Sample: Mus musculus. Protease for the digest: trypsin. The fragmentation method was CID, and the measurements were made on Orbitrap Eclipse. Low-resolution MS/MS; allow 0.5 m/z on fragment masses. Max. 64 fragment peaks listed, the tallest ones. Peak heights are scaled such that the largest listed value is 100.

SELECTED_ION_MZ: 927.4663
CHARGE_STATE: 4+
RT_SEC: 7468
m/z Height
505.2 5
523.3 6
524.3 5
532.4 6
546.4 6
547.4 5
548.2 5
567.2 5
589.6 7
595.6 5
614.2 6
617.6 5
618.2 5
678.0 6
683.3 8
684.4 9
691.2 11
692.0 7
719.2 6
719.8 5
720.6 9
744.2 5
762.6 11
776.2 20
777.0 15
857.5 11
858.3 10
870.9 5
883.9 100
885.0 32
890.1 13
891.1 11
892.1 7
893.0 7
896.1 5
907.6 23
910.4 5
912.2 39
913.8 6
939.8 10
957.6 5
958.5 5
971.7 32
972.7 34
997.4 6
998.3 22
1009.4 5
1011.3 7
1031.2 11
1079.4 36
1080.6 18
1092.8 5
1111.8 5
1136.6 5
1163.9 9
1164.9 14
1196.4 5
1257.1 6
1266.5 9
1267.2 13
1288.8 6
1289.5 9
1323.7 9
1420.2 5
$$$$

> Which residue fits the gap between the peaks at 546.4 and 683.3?
Peak-to-peak difference 136.9; matches histidine (H), residue mass 137.1.

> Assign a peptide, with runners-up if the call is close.
[TMT6plex]-M[Oxidation]GEDM[Oxidation]HTIGFGIYEVPEELTGQTNIHLGK[TMT6plex] [confident]

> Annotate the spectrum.
y(14)++ (883.9); y(17)++ (1079.4); b(15)++ (971.7); b(12)++ (776.2); b(13)++ (857.5); b(10)++ (691.2); y(19)++ (1163.9); y(21)++ (1266.5); y(4) (683.3); y(3) (546.4); b(7)++ (532.4); y(6) (910.4)

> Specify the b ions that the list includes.
b7, b10, b12, b13 and b15.